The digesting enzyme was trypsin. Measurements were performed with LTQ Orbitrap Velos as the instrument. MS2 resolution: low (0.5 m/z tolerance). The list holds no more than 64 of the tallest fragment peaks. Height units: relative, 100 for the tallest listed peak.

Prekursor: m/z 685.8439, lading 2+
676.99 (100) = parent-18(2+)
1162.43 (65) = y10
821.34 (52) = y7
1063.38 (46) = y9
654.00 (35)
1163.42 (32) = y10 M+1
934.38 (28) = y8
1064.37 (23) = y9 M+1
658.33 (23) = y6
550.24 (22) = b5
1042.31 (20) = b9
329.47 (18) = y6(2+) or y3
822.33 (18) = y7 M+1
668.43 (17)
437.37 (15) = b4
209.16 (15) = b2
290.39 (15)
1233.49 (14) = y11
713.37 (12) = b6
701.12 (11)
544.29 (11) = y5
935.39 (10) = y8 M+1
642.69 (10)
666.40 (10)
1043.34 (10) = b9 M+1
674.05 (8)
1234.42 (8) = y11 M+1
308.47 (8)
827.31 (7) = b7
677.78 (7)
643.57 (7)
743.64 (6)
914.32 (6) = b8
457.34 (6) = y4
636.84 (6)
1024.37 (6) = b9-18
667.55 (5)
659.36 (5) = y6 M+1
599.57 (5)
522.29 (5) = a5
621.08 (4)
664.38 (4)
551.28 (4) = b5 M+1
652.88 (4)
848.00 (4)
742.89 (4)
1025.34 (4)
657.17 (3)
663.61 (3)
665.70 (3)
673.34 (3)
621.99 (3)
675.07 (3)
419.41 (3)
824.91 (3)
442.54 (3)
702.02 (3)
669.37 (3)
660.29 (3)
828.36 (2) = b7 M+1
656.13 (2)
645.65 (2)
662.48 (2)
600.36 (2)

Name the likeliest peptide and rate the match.
HAVEIYNSQPGR 0.99

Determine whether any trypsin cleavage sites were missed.
No site was missed.

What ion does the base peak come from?
The peak at m/z 676.99 belongs to parent-18(2+), i.e. the whole peptide after loss of water.

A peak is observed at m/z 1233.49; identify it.
The ion observed at m/z 1233.49 is y11. It represents the last 11 residues (AVEIYNSQPGR), charge 1+.

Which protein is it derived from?
SH3 domain-containing protein (BEMITA_LOCUS9220, A0A9P0AFJ1), residues 2632 to 2643.